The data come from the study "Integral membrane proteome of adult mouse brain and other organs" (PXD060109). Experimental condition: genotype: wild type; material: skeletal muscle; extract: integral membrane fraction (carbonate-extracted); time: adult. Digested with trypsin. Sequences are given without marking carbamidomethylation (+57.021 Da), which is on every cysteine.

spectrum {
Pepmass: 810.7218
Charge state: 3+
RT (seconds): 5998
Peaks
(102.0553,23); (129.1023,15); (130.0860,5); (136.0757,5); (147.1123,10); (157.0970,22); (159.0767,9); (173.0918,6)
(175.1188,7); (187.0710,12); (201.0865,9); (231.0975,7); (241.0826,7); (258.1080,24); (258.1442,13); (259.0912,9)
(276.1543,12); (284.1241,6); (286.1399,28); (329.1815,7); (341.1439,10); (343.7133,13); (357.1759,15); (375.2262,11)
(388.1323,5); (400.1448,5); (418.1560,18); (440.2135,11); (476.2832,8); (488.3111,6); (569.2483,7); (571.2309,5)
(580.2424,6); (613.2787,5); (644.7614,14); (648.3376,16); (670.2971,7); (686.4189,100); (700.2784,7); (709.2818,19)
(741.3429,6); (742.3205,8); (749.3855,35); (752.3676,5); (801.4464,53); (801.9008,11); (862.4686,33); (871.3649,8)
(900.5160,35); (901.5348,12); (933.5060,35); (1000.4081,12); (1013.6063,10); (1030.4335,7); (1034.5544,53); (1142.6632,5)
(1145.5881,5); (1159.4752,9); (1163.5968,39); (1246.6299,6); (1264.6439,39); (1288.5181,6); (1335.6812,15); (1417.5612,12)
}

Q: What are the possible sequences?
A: TGSGDPKEEEEEELVDPLTTVR
Confidence: secure

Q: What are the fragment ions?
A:
y6	686.4189
y7	801.4464
y8	900.5160
immonium E	102.0553
b13^2	709.2818
b5	418.1560
b12^2	644.7614
y6^2	343.7133
b13	1417.5612
y9	1013.6063
b2	159.0767
b11	1159.4752
y4	476.2832
internal-PKEEEE	742.3205
y1	175.1188
b13-18^2	700.2784
b10	1030.4335
b12	1288.5181
b11^2	580.2424
b5-18	400.1448
internal-EEE	388.1323
b11-18^2	571.2309
internal-PKEEE	613.2787

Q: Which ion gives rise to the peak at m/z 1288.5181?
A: m/z 1288.5181 is due to b12, that is, the first 12 residues (TGSGDPKEEEEE), charge 1+.

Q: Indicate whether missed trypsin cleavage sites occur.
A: Yes; the enzyme missed 1, after K7.

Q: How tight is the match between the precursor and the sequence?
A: The error is -0.4 ppm relative to the theoretical m/z of 810.7221.